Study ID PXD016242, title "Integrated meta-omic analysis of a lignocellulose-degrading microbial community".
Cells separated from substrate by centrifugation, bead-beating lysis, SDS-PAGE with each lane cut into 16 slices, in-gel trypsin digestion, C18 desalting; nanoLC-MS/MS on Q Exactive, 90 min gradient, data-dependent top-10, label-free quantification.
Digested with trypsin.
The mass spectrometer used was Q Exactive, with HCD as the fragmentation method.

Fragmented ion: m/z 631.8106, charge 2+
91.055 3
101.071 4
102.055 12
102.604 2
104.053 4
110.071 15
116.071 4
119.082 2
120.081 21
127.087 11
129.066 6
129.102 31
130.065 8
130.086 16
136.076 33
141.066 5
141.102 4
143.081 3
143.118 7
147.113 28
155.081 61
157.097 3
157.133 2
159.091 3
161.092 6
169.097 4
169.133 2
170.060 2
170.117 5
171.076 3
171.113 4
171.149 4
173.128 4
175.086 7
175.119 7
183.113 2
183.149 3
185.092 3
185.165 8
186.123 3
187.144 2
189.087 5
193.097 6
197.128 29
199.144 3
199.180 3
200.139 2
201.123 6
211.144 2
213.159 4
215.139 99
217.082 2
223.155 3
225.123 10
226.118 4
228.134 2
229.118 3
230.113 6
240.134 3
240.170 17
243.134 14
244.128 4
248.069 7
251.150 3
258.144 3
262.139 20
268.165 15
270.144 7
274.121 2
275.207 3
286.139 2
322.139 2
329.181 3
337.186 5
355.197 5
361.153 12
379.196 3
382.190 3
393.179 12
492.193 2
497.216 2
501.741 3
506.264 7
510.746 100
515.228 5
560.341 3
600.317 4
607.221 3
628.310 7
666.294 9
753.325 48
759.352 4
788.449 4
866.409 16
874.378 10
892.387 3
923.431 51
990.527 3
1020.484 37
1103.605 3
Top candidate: ELPGIAC(cam)LM(ox)DK
P(correct): 99%
Formula: C53H91N13O18S2
Calculated monoisotopic mass: 1261.6046 Da
Mass error: +1.6 ppm
Intensity explained: 59%
From protein: Phosphoglycerate kinase (pgk, L7VTZ3)
Observed mass: 1261.607 Da
Peak labels:
- a1, 102.055
- Imm-M, 104.053
- int. PG-CO, 127.087
- y1-H2O, 129.102
- y1-NH3, 130.086
- int. GI-CO, 143.118
- y1, 147.113
- int. PG, 155.081
- int. GI, 171.113
- int. LP-CO, 183.149
- int. LP, 211.144
- a2, 215.139
- b2-H2O, 225.123
- b2, 243.134
- y2-H2O, 244.128
- y2, 262.139
- int. LPG, 268.165
- int. C(cam)L, 274.121
- b4-H2O, 379.196
- int. AC(cam)LM(ox), 492.193
- y9-H2O^2, 501.741
- y9^2, 510.746
- y6, 753.325
- y7, 866.409
- y8, 923.431
- y9, 1020.484